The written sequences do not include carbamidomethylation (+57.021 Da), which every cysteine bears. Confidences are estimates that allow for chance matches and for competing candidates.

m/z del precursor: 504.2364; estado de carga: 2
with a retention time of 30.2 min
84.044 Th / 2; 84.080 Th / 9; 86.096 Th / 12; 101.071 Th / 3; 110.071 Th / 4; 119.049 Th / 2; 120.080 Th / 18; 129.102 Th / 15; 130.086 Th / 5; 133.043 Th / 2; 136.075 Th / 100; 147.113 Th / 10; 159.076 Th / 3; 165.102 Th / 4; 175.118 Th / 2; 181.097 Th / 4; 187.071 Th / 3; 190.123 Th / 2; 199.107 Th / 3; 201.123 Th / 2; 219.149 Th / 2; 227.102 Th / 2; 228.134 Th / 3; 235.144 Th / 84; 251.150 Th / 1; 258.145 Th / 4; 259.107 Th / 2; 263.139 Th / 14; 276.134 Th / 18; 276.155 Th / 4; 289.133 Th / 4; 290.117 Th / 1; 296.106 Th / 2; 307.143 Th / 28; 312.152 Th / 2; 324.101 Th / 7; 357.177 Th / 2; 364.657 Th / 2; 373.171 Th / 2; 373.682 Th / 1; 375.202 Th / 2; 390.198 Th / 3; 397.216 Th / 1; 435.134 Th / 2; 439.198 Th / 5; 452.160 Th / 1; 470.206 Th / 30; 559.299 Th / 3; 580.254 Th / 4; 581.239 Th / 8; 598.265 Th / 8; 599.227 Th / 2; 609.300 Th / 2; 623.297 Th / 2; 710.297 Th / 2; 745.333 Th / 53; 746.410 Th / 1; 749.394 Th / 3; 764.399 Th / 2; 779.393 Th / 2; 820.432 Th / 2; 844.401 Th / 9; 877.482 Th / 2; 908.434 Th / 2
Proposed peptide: YVFQYCK
Assignment confidence: 0.99
PTMs: only the fixed ones
Mass error: +0.0 ppm
Backbone bonds with an ion: 6 of 6
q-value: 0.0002
Peak assignments: 84.044 (imm Q-NH3); 84.080 (imm K-NH3); 101.071 (imm Q); 120.080 (imm F); 129.102 (y1-H2O); 130.086 (y1-NH3); 133.043 (imm C(cam)); 136.075 (imm Y); 147.113 (y1); 235.144 (a2); 263.139 (b2); 276.134 (int. FQ); 289.133 (y2-H2O); 290.117 (y2-NH3); 296.106 (int. YC-CO); 307.143 (y2); 324.101 (int. YC); 364.657 (y5-NH3(2+)); 373.171 (y5(2+)); 375.202 (int. VFQ); 439.198 (int. FQY); 452.160 (int. QYC); 470.206 (y3); 580.254 (y4-H2O); 581.239 (y4-NH3); 598.265 (y4); 599.227 (int. FQYC); 745.333 (y5); 844.401 (y6)

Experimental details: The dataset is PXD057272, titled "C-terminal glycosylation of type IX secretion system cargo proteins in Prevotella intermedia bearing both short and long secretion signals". Material from Prevotella intermedia ATCC 25611 = DSM 20706 was analysed. The sample: strain: ATCC 25611; medium: brain-heart infusion and tryptic soy broth with hemin, vitamin K and cysteine; time: 24 h growth. Digest: trypsin. Instrument used: Orbitrap Fusion Lumos.